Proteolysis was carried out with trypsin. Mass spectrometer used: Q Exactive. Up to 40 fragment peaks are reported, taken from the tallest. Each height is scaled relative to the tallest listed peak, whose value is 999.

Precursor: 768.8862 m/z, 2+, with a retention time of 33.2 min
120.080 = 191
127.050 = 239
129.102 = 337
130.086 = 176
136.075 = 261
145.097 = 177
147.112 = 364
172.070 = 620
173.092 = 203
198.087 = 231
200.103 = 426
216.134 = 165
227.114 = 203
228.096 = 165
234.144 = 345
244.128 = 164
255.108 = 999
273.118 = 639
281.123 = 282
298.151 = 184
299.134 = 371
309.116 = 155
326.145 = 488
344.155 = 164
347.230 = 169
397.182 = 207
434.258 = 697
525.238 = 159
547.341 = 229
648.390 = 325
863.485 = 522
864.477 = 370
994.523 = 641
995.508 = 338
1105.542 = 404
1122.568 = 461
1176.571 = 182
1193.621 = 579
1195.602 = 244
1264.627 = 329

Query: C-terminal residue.
That is lysine (K).

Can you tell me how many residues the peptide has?
Number of residues: 15.

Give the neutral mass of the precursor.
Mass (neutral) 1535.758 Da, computed as (m/z − 1.00728) × 2.

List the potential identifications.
{"GNTAAQMSQTLSLSK": "very strong"}

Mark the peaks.
129.102 → y1-H2O
130.086 → y1-NH3
145.097 → int. TA-CO
147.112 → y1
172.070 → b2
173.092 → int. TA
200.103 → int. AQ
216.134 → y2-H2O
234.144 → y2
244.128 → int. TAA
255.108 → b3-H2O
273.118 → b3
326.145 → b4-H2O
344.155 → b4
347.230 → y3
397.182 → b5-H2O
434.258 → y4
525.238 → b6-H2O
547.341 → y5
648.390 → y6
863.485 → y8
994.523 → y9
1105.542 → y10-NH3
1122.568 → y10
1176.571 → y11-NH3
1193.621 → y11

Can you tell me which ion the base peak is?
Peak m/z 255.108 -> b3-H2O: the first 3 residues (GNT), charge 1+ after loss of water.

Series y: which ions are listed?
y1, y2, y3, y4, y5, y6, y8, y9, y10 and y11.